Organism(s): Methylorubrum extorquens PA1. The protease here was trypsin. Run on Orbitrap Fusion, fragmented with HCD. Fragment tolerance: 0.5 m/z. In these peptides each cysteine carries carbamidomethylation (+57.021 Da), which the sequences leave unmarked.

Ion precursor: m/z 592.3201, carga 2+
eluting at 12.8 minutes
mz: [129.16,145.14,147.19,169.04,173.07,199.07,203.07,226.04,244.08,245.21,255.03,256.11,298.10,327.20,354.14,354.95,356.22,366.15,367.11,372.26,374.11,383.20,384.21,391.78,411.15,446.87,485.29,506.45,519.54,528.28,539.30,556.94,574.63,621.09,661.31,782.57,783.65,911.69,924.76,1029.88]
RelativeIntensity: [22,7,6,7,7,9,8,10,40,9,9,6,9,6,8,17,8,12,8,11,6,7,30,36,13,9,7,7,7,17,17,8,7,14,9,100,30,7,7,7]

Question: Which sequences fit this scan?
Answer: GAGSEPAEIKPK
Confidence: high
Lower-ranked matches: none

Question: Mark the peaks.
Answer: {"129.16": "b2", "147.19": "y1", "226.04": "y2-H2O", "244.08": "y2", "255.03": "b4-H2O", "354.14": "y3-H2O", "372.26": "y3", "374.11": "a5", "384.21": "b5-H2O", "391.78": "y7(2+)", "485.29": "y4", "528.28": "y10(2+)", "782.57": "y7", "783.65": "y7 iso1", "911.69": "y8"}